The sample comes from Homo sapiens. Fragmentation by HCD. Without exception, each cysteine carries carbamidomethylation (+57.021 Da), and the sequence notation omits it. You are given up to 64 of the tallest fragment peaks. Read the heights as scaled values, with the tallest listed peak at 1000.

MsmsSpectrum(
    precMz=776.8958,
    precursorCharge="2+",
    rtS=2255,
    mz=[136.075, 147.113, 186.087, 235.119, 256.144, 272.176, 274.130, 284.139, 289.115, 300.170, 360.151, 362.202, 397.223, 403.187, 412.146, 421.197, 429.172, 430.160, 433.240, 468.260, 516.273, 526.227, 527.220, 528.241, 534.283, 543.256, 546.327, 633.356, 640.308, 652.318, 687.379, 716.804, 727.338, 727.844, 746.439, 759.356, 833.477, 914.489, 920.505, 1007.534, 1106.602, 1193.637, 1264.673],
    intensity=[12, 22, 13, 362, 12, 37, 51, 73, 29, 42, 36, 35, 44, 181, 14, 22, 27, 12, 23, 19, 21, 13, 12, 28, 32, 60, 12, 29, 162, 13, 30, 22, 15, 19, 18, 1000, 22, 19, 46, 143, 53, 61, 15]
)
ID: SSNASVSSSLSLASQK [confident, 99%]
Molecular formula: C62H109N19O27 | Theoretical neutral mass: 1551.7740 Da | Precursor mass error: +1.9 ppm | Matched intensity: 21% | Bonds covered: 12 of 15 | Protein match: Calcium/calmodulin-dependent protein kinase type 1D (CAMK1D, Q8IU85) | Position in protein: 330-345 | Taxon: Homo sapiens | Order not fixed by the main ion series: S1-N3, S14-Q15
Assigned peaks: 147.113 -> y1, 289.115 -> b3, 360.151 -> b4, 362.202 -> y3, 429.172 -> b5-H2O, 430.160 -> b5-NH3, 433.240 -> y4, 528.241 -> b6-H2O, 546.327 -> y5, 633.356 -> y6, 746.439 -> y7, 833.477 -> y8, 920.505 -> y9, 1007.534 -> y10, 1106.602 -> y11, 1193.637 -> y12, 1264.673 -> y13